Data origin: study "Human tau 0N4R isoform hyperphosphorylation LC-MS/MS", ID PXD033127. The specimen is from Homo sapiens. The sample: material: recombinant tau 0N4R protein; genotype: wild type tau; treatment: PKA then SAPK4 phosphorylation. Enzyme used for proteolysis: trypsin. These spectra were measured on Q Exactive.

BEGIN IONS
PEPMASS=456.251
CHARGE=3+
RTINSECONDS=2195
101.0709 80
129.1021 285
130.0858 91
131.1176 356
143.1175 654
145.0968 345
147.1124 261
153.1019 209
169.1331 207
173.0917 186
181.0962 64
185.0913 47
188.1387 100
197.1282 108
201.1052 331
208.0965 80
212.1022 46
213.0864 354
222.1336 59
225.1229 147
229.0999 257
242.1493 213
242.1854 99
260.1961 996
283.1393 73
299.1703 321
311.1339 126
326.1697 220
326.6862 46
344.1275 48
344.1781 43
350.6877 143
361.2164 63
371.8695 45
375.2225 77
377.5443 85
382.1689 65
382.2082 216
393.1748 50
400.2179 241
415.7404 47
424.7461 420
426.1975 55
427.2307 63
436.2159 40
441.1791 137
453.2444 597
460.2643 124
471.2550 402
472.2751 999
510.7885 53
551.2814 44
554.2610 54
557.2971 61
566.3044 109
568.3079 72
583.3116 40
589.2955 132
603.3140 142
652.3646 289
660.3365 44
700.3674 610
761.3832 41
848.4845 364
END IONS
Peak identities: {"imm Q": 101.0709, "y1-H2O": 129.1021, "y1-NH3": 130.0858, "a1": 143.1175, "int. TA-CO": 145.0968, "y1": 147.1124, "int. PV-CO": 169.1331, "int. TA": 173.0917, "int. PD-CO": 185.0913, "int. PV": 197.1282, "int. PM-CO": 201.1052, "int. PD": 213.0864, "int. PM": 229.0999, "y2-H2O": 242.1854, "y2": 260.1961, "b2": 299.1703, "int. PDL": 326.1697, "int. MPD": 344.1275, "y6 2+": 350.6877, "y3": 375.2225, "b3-H2O": 382.2082, "b3": 400.2179, "int. PMPD": 441.1791, "b4-H2O": 453.2444, "b4": 471.2550, "y4": 472.2751, "b5-NH3": 551.2814, "int. PMPDL": 554.2610, "b5": 568.3079, "y5": 603.3140, "y6": 700.3674}
Possible identities:
1. (cam)-LQTAPVPMPDLK [70%]
2. other [30%]